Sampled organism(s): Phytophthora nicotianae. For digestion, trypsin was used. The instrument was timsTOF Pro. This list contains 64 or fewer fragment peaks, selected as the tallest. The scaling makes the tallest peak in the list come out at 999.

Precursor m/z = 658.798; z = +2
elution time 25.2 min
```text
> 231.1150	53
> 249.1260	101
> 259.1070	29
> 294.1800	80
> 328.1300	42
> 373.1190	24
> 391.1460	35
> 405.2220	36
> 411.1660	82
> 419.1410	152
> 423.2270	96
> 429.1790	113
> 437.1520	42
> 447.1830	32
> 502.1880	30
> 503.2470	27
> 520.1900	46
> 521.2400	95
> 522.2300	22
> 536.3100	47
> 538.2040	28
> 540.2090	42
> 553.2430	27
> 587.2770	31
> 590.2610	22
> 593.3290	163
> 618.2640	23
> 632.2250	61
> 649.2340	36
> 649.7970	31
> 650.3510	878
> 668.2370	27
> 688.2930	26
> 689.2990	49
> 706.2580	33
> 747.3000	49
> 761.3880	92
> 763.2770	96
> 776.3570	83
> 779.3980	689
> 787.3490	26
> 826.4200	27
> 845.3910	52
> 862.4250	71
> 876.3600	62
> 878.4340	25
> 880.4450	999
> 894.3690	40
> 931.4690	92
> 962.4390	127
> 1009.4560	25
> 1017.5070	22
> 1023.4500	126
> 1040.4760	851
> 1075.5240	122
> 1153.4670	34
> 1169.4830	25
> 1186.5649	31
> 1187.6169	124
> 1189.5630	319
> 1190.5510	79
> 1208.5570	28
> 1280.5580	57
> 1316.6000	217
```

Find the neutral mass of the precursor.
It comes to 1315.581 Da, via (m/z − 1.00728) × 2.

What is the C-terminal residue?
That is lysine (K).

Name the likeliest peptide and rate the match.
EFC[Carbamidomethyl]TEGGIEFK (99%)

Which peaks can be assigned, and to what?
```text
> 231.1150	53 [n/a]
> 249.1260	101 [a2]
> 259.1070	29 [b2-H2O]
> 294.1800	80 [y2]
> 328.1300	42 [n/a]
> 373.1190	24 [n/a]
> 391.1460	35 [n/a]
> 405.2220	36 [n/a]
> 411.1660	82 [n/a]
> 419.1410	152 [b3-H2O]
> 423.2270	96 [y3]
> 429.1790	113 [n/a]
> 437.1520	42 [b3]
> 447.1830	32 [n/a]
> 502.1880	30 [n/a]
> 503.2470	27 [n/a]
> 520.1900	46 [b4-H2O]
> 521.2400	95 [n/a]
> 522.2300	22 [n/a]
> 536.3100	47 [y4]
> 538.2040	28 [b4]
> 540.2090	42 [n/a]
> 553.2430	27 [n/a]
> 587.2770	31 [n/a]
> 590.2610	22 [n/a]
> 593.3290	163 [y5]
> 618.2640	23 [n/a]
> 632.2250	61 [n/a]
> 649.2340	36 [b5-H2O]
> 649.7970	31 [parent-H2O^2+]
> 650.3510	878 [y6]
> 668.2370	27 [n/a]
> 688.2930	26 [n/a]
> 689.2990	49 [n/a]
> 706.2580	33 [b6-H2O]
> 747.3000	49 [n/a]
> 761.3880	92 [y7-H2O]
> 763.2770	96 [b7-H2O]
> 776.3570	83 [n/a]
> 779.3980	689 [y7]
> 787.3490	26 [n/a]
> 826.4200	27 [n/a]
> 845.3910	52 [n/a]
> 862.4250	71 [y8-H2O]
> 876.3600	62 [b8-H2O]
> 878.4340	25 [n/a]
> 880.4450	999 [y8]
> 894.3690	40 [b8]
> 931.4690	92 [n/a]
> 962.4390	127 [n/a]
> 1009.4560	25 [n/a]
> 1017.5070	22 [n/a]
> 1023.4500	126 [y9-NH3]
> 1040.4760	851 [y9]
> 1075.5240	122 [n/a]
> 1153.4670	34 [n/a]
> 1169.4830	25 [n/a]
> 1186.5649	31 [n/a]
> 1187.6169	124 [n/a]
> 1189.5630	319 [n/a]
> 1190.5510	79 [n/a]
> 1208.5570	28 [n/a]
> 1280.5580	57 [n/a]
> 1316.6000	217 [n/a]
```

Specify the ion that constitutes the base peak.
m/z 880.4450 corresponds to y8, i.e. the last 8 residues (TEGGIEFK), charge 1+.

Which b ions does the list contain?
b3, b4 and b8.

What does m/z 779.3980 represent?
m/z 779.3980 corresponds to y7, i.e. the last 7 residues (EGGIEFK), charge 1+.